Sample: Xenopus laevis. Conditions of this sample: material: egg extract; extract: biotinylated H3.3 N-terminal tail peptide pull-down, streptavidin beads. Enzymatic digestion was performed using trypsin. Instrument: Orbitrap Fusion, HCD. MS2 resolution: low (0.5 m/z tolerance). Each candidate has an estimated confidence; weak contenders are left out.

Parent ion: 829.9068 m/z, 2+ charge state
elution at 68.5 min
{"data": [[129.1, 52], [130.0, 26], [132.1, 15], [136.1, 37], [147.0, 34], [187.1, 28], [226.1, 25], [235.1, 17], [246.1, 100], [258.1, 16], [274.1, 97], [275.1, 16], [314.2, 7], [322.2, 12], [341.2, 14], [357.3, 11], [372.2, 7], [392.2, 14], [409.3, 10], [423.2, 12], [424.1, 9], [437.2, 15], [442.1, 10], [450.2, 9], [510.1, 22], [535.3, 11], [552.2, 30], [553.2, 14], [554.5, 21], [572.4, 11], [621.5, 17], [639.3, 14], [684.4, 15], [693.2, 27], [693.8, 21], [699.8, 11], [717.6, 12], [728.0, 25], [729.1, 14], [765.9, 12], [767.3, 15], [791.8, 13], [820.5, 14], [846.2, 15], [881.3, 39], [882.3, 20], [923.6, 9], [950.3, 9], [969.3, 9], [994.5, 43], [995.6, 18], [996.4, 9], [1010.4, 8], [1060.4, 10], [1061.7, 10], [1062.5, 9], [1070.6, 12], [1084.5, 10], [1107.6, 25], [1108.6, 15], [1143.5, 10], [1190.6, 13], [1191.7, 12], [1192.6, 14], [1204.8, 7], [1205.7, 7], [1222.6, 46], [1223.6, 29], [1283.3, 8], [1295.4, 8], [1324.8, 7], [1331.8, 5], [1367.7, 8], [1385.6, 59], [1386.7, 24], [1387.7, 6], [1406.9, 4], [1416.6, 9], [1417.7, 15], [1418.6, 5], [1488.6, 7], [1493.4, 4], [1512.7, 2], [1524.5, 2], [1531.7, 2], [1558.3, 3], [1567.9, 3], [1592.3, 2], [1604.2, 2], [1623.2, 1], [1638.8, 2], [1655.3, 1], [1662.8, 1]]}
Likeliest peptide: SWYDILNKESFEK (confidence 99%)
Elemental formula: C77H111N17O24
Theoretical neutral mass: 1657.7988 Da
Backbone bonds with an ion: 10 of 12
From protein: FACT complex subunit SPT16 (supt16h, Q9W603)
Neutral mass: 1657.799 Da
Order not shown by the fragments: S1-W2, F11-E12
Ion assignments: {"129.1": "y(1)-H2O", "136.1": "immonium Y", "147.0": "y(1)", "246.1": "a(2)", "258.1": "y(2)-H2O", "274.1": "b(2)", "409.3": "a(3)", "423.2": "y(3)", "437.2": "b(3)", "510.1": "y(4)", "552.2": "b(4)", "553.2": "b(4) M+1", "554.5": "y(9)++", "639.3": "y(5)", "767.3": "y(6)", "881.3": "y(7)", "882.3": "y(7) M+1", "994.5": "y(8)", "995.6": "y(8) M+1", "1107.6": "y(9)", "1108.6": "y(9) M+1", "1205.7": "y(10)-NH3", "1222.6": "y(10)", "1223.6": "y(10) M+1", "1385.6": "y(11)", "1386.7": "y(11) M+1", "1512.7": "b(12)"}